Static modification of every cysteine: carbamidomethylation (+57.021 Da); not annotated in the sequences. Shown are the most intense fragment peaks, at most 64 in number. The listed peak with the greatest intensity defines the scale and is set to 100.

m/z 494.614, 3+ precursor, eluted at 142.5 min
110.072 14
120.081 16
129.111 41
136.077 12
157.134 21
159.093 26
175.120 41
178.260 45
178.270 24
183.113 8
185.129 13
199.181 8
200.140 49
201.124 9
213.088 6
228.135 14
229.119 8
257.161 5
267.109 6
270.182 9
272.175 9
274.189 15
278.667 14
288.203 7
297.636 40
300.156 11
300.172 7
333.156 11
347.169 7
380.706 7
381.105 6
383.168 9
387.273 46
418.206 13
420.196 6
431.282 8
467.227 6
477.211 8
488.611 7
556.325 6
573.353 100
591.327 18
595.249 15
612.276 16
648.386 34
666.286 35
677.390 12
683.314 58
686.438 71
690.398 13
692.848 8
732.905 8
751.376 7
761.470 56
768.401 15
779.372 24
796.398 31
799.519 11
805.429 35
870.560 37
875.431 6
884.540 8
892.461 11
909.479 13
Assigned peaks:
m/z 175.120: y1
m/z 274.189: y2
m/z 387.273: y3
m/z 573.353: y4
m/z 686.438: y5
m/z 799.519: y6
m/z 870.560: y7
m/z 677.390: y11^2
m/z 612.276: b5
m/z 683.314: b6
m/z 796.398: b7
m/z 909.479: b8
m/z 257.161: y2-NH3
m/z 556.325: y4-NH3
m/z 278.667: y4-NH3^2
m/z 383.168: b3-NH3
m/z 595.249: b5-NH3
m/z 297.636: b5-H2O^2
m/z 666.286: b6-NH3
m/z 333.156: b6-H2O^2
m/z 779.372: b7-NH3
m/z 892.461: b8-NH3
m/z 768.401: a7
m/z 488.611: precursor-H2O^3
m/z 157.134: internal-AI-CO
m/z 185.129: internal-AI
m/z 213.088: internal-PN[Deamidated]
m/z 272.175: internal-LW-CO
m/z 300.156: internal-N[Deamidated]AI
m/z 300.172: internal-LW
m/z 159.093: imm. W
Proposed peptide: QDRPN[Deamidated]AILWLVR
Posterior probability: 0.95
Elemental formula: C67H108N20O18
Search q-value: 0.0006
Species: Rhizobium etli
Measured neutral mass: 1480.820 Da
Order not fixed by the main ion series: D2-N5

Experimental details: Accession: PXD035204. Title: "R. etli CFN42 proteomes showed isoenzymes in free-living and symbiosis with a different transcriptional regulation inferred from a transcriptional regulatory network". Species: Rhizobium etli CFN 42. The peptides result from digestion with trypsin. Fragmentation by HCD; spectra measured on LTQ.